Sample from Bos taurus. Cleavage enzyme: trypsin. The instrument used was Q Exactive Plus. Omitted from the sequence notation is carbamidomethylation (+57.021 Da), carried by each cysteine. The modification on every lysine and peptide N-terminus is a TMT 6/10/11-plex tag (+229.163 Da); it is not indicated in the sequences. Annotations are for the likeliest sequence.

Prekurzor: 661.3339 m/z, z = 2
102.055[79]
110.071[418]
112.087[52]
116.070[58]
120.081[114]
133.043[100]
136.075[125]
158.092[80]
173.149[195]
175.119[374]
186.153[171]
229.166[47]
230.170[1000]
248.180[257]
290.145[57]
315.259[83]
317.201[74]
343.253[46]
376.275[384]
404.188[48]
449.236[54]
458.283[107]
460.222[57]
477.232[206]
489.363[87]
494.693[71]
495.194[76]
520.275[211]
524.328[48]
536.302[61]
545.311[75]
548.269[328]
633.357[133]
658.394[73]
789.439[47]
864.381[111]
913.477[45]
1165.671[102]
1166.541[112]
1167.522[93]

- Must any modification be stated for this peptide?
  Negative.

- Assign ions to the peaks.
  102.06 (Imm-E), 112.09 (Imm-R-NH3), 158.09 (y1-NH3), 175.12 (y1), 230.17 (tag ion), 290.15 (y2), 315.26 (a1), 343.25 (b1), 404.19 (y3), 458.28 (b2), 545.31 (b3), 658.39 (b4), 789.44 (b5), 864.38 (y7)

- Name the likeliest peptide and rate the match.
  1. IDSLMENDR (99%)

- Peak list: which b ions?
  b1, b2, b3, b4 and b5.

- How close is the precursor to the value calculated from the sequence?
  The mass error is -1.1 ppm, as the calculated m/z is 661.3346.